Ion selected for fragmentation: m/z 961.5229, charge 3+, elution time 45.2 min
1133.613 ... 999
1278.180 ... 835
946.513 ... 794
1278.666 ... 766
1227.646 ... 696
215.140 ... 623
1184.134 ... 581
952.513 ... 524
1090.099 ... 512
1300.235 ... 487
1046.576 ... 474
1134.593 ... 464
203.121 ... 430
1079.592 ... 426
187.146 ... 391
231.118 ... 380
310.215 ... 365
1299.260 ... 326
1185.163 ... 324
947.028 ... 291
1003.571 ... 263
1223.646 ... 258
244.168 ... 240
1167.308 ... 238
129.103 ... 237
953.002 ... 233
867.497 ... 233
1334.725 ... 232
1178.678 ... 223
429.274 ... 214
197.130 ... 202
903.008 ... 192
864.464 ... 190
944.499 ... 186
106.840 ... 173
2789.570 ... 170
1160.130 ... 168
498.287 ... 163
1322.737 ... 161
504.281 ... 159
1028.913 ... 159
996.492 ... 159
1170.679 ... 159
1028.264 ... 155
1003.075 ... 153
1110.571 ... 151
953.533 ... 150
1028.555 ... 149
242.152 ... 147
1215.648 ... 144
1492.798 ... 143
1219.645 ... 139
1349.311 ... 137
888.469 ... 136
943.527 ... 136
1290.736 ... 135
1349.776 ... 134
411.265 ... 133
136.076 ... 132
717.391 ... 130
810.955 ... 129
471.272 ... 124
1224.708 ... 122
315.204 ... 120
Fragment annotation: {"a2+": 187.146, "b2-H2O+": 197.130, "b2+": 215.140, "int. LQ": 242.152, "b3-H2O+": 310.215, "int. VSK": 315.204, "b4-H2O+": 411.265, "b4+": 429.274, "b5-H2O+": 498.287, "y4+": 504.281, "y6+": 717.391, "y14++": 810.955, "y7+": 864.464, "y15++": 867.497, "y16++": 903.008, "y17++": 946.513, "y18++": 1003.075, "y18++ M+1": 1003.571, "y19++": 1046.576, "y9+": 1079.592, "y20++": 1090.099, "y21++": 1133.613, "y10+": 1178.678, "y22++": 1184.134, "y23++": 1227.646, "y24++": 1278.180, "y25++": 1334.725, "y13+": 1492.798}
Best match: LTITSTSSSLSALQNSLVSKFNVVTER
Reliability: 99%
Share of listed intensity explained: 53% | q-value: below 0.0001 | Protein: Uncharacterized protein (Celly_2765, F0RB05) | Location: 185-211 | Order taken from the database: L1-T2, N15-L17, S19-K20, N22-V23, V24-R27

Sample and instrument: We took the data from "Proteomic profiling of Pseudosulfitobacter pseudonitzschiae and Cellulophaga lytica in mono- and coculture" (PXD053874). The study's record names Cellulophaga lytica and Pseudosulfitobacter pseudonitzschiae. The sample: material: cells from agar colonies; medium: RMAR agar (1.2% agar). The peptides come from proteins digested with trypsin. These are HCD spectra acquired on Orbitrap Exploris 480.